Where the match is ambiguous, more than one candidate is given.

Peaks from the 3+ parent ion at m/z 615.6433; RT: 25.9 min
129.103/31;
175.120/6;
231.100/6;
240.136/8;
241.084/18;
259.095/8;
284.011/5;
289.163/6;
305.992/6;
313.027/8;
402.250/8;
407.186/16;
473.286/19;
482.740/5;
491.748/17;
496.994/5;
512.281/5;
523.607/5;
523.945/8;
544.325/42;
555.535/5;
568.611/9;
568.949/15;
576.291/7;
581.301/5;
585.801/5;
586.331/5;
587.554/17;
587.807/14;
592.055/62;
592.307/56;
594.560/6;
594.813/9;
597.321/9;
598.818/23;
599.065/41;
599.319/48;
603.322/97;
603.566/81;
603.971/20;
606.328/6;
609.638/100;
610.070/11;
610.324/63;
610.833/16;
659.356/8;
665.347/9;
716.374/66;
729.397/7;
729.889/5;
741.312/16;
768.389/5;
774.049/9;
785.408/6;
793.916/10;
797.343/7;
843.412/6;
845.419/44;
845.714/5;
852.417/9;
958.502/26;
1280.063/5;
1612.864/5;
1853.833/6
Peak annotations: 175.120 y1, 231.100 a2, 241.084 b2-18, 259.095 b2, 289.163 y2, 402.250 y3, 473.286 y4, 491.748 b8-18^2+, 544.325 y5, 599.319 y11-18^2+, 609.638 parent-18^3+, 659.356 y6, 665.347 y12^2+, 716.374 y7, 729.397 y13^2+, 741.312 b6-18, 785.408 y14-17^2+, 793.916 y14^2+, 845.419 y8, 958.502 y9
What it could be:
- EEEKNEKLEGDAALNR	confident
Calculated monoisotopic mass: 1843.8912 Da; Precursor mass error: +9.1 ppm; Bond coverage: 12 of 15; Protein: Protein SGT1 homolog (SUGT1, Q9Y2Z0); Residues: 296-311; Species: Homo sapiens; Order not fixed by the main ion series: N5-K7

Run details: Source organism: Homo sapiens. Proteins were proteolysed with trypsin. Fragmentation method: HCD.